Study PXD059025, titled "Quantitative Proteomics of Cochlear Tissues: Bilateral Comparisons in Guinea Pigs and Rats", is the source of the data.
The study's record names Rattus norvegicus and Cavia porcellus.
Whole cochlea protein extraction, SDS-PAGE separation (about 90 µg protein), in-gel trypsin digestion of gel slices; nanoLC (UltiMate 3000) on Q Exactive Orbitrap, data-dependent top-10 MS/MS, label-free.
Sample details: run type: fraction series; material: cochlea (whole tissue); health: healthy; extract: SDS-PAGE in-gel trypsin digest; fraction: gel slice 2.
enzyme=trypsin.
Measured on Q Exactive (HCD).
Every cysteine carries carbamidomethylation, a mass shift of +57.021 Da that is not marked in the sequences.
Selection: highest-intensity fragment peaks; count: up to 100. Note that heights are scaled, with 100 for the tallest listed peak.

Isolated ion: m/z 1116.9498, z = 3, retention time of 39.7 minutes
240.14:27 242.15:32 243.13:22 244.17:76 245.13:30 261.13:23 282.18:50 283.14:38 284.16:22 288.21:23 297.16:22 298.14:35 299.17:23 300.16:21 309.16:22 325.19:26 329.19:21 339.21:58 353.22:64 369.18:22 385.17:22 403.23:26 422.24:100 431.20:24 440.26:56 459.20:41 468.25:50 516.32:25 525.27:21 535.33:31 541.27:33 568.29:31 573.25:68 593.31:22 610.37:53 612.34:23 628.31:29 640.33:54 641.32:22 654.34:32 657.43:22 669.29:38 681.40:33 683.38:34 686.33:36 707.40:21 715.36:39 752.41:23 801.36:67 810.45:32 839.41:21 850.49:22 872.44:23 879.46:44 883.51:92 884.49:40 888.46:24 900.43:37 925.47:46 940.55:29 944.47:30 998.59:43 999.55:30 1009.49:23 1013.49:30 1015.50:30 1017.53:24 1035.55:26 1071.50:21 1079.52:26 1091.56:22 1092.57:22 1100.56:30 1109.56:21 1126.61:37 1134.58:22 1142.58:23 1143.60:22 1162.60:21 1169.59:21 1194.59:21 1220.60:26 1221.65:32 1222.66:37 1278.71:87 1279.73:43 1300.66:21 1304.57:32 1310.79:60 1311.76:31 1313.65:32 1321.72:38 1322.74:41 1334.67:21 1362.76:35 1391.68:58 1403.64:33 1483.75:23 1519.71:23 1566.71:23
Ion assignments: {"y2": 244.17, "y9": 883.51, "y13": 1278.71, "y16 2+": 810.45, "b7": 715.36, "b10": 944.47, "b11": 1015.50, "b15": 1391.68, "y6-H2O": 610.37, "y7-H2O": 681.40, "y25-H2O 2+": 1222.66}
Match: AKSEAEVATGAGFTAPQIELVGPQLPSAEVGVPK
Confidence: low
Measured neutral mass: 3347.828 Da